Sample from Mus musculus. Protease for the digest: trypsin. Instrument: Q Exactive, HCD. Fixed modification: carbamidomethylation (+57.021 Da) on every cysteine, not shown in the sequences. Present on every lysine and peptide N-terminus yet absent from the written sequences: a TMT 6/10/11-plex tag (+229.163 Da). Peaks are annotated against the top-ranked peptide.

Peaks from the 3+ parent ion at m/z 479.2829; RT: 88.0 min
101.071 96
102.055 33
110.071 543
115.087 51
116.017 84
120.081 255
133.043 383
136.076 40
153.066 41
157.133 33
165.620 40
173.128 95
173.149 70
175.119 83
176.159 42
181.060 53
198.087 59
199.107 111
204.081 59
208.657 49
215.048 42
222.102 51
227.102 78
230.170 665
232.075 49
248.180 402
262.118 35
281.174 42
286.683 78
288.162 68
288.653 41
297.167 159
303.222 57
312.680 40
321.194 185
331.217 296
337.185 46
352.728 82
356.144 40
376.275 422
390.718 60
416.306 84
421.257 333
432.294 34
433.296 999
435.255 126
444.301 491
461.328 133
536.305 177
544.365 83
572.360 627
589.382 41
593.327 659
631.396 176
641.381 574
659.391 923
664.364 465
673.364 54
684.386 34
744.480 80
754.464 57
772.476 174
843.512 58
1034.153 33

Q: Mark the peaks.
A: 433.30 = y2, 659.39 = b4, 230.17 = whole tag, 593.33 = y3, 572.36 = b3, 641.38 = b4-H2O, 444.30 = b2, 664.36 = y4, 376.28 = y1, 133.04 = C(cam) immonium, 331.22 = b1, 631.40 = a4, 772.48 = b5, 297.17 = y3++, 101.07 = Q immonium, 416.31 = a2, 544.37 = a3, 744.48 = a5, 204.08 = int(AC-CO), 843.51 = b6, 754.46 = b5-H2O, 303.22 = a1, 232.08 = int(AC), 288.65 = y3-NH3++

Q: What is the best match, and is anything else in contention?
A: TLQSLACGK 99%

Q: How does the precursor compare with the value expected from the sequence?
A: Referenced to the computed m/z of 479.2830, the error is -0.1 ppm.

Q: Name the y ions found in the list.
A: y1, y2, y3 and y4.

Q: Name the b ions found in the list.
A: b1, b2, b3, b4, b5 and b6.